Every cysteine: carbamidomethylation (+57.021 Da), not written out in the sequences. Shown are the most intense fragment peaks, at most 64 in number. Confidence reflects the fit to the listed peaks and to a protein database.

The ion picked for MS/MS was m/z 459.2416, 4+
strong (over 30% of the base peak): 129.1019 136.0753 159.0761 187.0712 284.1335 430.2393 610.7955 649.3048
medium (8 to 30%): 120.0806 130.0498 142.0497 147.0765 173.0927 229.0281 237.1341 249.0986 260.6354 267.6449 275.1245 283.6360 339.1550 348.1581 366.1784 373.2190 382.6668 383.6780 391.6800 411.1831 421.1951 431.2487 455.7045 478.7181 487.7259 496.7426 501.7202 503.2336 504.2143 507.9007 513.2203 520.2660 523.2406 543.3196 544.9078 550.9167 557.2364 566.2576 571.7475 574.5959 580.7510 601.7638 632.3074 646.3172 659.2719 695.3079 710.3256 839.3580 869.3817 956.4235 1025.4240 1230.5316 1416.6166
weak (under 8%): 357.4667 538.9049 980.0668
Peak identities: y3 +PTR (373.2190), y4 +G (430.2393), y5 +L (543.3196), b10^2+ (496.7426), b12^2+ +LD (610.7955), b13^2+ +A (646.3172), b16^3+ +LGP (520.2660)
Proposed peptides:
- KSSQGSRSSSLDALGPTR	90%
PTMs: none
Explained intensity: 15%
Cleavages seen: 6 of 17
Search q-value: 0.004
Precursor neutral mass: 1832.937 Da

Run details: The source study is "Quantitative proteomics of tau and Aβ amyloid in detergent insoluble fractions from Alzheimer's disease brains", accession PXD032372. The biological source of the sample is Homo sapiens. Conditions of this sample: material: frontal cortex; clinical group: Alzheimer's disease. Proteins were digested with Lys-N. Spectra were acquired by HCD fragmentation; the instrument was Orbitrap Eclipse.